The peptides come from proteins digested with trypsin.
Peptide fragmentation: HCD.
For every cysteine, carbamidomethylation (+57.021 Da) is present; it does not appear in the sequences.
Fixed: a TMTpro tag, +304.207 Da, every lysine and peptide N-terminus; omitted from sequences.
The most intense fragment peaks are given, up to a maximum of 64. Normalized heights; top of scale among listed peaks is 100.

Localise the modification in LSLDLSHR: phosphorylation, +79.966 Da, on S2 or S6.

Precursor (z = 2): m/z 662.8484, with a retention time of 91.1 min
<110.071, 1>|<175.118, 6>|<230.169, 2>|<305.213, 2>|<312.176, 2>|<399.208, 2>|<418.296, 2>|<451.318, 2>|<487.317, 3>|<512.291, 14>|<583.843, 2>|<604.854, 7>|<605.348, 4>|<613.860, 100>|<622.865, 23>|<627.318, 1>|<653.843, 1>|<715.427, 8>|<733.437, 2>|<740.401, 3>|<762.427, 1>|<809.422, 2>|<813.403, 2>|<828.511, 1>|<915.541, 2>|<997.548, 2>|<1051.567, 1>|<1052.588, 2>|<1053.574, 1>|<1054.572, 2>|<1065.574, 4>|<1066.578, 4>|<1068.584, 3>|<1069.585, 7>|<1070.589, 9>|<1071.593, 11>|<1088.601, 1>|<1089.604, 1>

Ion evidence (y4 at 512.291, y6 at 740.401 and b4 at 813.403) fits S2, not S6. Site: S2. Peptide: LS(+79.97)LDLSHR.

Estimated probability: 99%
Peak labels: 110.071 = immonium H | 175.118 = y1 | 305.213 = tag ion | 312.176 = y2 | 399.208 = y3 | 418.296 = b1 | 487.317 = b2-H3PO4 | 512.291 = y4 | 613.860 = precursor-H3PO4 2+ | 627.318 = y5 | 653.843 = precursor-H2O 2+ | 715.427 = b4-H3PO4 | 740.401 = y6 | 809.422 = y7-H3PO4 | 813.403 = b4 | 828.511 = b5-H3PO4 | 915.541 = b6-H3PO4